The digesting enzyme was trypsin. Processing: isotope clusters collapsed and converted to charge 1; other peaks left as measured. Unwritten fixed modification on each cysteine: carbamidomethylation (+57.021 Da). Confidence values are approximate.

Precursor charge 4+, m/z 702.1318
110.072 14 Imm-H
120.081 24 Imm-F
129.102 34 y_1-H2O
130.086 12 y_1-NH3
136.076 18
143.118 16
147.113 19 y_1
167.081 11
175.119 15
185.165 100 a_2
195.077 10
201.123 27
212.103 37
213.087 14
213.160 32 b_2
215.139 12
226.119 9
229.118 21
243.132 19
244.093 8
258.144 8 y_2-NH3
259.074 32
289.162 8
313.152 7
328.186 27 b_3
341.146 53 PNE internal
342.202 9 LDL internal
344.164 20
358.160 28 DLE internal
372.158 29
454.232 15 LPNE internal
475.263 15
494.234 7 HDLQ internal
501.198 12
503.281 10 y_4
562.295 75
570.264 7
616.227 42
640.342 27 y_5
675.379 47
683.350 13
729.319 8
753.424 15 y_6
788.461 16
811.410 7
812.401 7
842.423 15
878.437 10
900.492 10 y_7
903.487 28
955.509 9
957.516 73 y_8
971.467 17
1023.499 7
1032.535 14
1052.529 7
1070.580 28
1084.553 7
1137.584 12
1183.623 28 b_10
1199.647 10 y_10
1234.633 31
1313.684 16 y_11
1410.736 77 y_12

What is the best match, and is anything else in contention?
- VLDLEENKLEVLPNEIGFLHDLQK (confident, 99%)

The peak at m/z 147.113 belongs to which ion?
mz=147.113; ion=y_1; description=the last residue (K), charge 1+

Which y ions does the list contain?
y1, y4, y5, y6, y7, y8, y10, y11 and y12.

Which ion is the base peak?
Ion a_2 is the peak at m/z 185.165: the first 2 residues (VL), charge 1+, minus CO.